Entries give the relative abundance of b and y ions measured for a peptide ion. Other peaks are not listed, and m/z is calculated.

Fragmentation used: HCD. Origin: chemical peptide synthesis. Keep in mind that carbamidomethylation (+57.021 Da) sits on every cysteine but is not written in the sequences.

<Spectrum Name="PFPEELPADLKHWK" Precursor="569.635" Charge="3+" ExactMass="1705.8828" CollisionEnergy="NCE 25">
<m_z>147.113 245.128 333.192 356.219 470.251 497.777 600.266 618.840 683.362 711.430 713.350 731.888 805.422 826.457 994.547 1107.631</m_z>
<int>1 24 2 4 3 5 2 3 3 2 2 100 5 1 11 1</int>
<annotation>"y1" "b2" "y2" "y5^2" "y3" "y8^2" "b5" "y10^2" "y11^2" "y5" "b6" "y12^2" "y13^2" "y6" "y8" "y9"</annotation>
</Spectrum>

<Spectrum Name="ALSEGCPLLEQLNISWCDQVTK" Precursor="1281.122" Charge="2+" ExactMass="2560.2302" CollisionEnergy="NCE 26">
<m_z>147.113 185.128 248.160 272.160 347.229 401.203 458.225 475.287 590.314 618.255 715.308 750.345 828.392 936.424 941.476 972.498 1023.456 1052.514 1070.519 1081.024 1136.541 1145.546 1189.062 1198.577 1250.583 1311.661 1363.667 1425.704 1491.726 1538.788 1620.769 1625.820 1733.853 1846.937 1943.990</m_z>
<int>3 3 14 2 8 4 3 7 8 28 5 31 23 25 25 41 100 14 18 7 20 2 12 11 50 12 28 6 30 17 44 4 22 2 31</int>
<annotation>"y1" "b2" "y2" "b3" "y3" "b4" "b5" "y4" "y5" "b6" "b7" "y6" "b8" "y7" "b9" "y16^2" "y8" "y17^2" "b10" "y18^2" "y9" "y19^2" "y20^2" "b11" "y10" "b12" "y11" "b13" "y12" "b14" "y13" "b15" "y14" "y15" "y16"</annotation>
</Spectrum>

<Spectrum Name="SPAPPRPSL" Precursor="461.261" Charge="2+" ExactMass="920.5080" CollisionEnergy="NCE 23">
<m_z>185.092 256.129 316.187 333.700 353.182 369.219 417.745 569.341 606.336 666.393 737.430 834.483</m_z>
<int>33 44 2 53 4 22 23 26 2 100 38 1</int>
<annotation>"b2" "b3" "y3" "y6^2" "b4" "y7^2" "y8^2" "y5" "b6" "y6" "y7" "y8"</annotation>
</Spectrum>

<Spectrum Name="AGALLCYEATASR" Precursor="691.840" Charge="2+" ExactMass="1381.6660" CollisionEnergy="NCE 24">
<m_z>129.066 175.119 200.103 262.151 313.187 333.188 426.271 434.236 479.208 505.273 535.750 586.302 592.292 627.811 634.315 656.322 749.365 797.379 878.408 949.445 957.409 1050.492 1070.494 1183.578 1208.562</m_z>
<int>3 9 20 7 44 9 32 11 5 15 8 14 12 6 23 5 5 44 5 5 100 2 54 4 2</int>
<annotation>"b2" "y1" "b3" "y2" "b4" "y3" "b5" "y4" "y8^2" "y5" "y9^2" "b6" "y10^2" "y11^2" "y6" "y12^2" "b7" "y7" "b8" "b9" "y8" "b10" "y9" "y10" "b12"</annotation>
</Spectrum>

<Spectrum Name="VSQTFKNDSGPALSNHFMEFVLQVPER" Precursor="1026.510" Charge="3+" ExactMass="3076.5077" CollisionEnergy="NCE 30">
<m_z>175.119 401.214 416.214 500.283 563.282 628.341 741.425 766.390 823.411 840.494 842.408 866.927 915.942 920.447 923.469 981.462 987.562 1007.514 1036.025 1079.541 1116.605 1137.055 1194.076 1247.645 1258.124 1331.658 1394.714 1531.773</m_z>
<int>21 66 21 34 7 24 48 10 10 24 34 7 31 10 7 10 45 28 28 38 55 10 28 100 34 21 66 10</int>
<annotation>"y1" "y3" "b4" "y4" "b5" "y5" "y6" "y12^2" "y13^2" "y7" "b16^2" "y14^2" "b17^2" "b8" "y15^2" "b18^2" "y8" "y17^2" "y18^2" "y19^2" "y9" "y20^2" "y21^2" "y10" "y22^2" "y23^2" "y11" "y12"</annotation>
</Spectrum>

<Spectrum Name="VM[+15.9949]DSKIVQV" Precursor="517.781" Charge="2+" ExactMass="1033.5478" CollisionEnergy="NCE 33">
<m_z>118.086 246.145 247.111 345.213 345.678 362.138 395.212 449.170 458.297 459.242 468.247 577.265 586.392 673.424 690.349 788.451 789.417 917.476 935.487</m_z>
<int>47 47 52 11 7 20 13 29 2 7 10 33 10 20 100 69 63 13 40</int>
<annotation>"y1" "y2" "b2" "y3" "b6^2" "b3" "b7^2" "b4" "y4" "b8^2" "y8^2" "b5" "y5" "y6" "b6" "y7" "b7" "b8" "y8"</annotation>
</Spectrum>

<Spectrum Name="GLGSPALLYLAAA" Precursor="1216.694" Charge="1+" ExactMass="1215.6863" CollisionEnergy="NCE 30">
<m_z>483.256 596.340 709.424 872.488 985.572 1056.609</m_z>
<int>43 100 81 100 30 20</int>
<annotation>"b6" "b7" "b8" "b9" "b10" "b11"</annotation>
</Spectrum>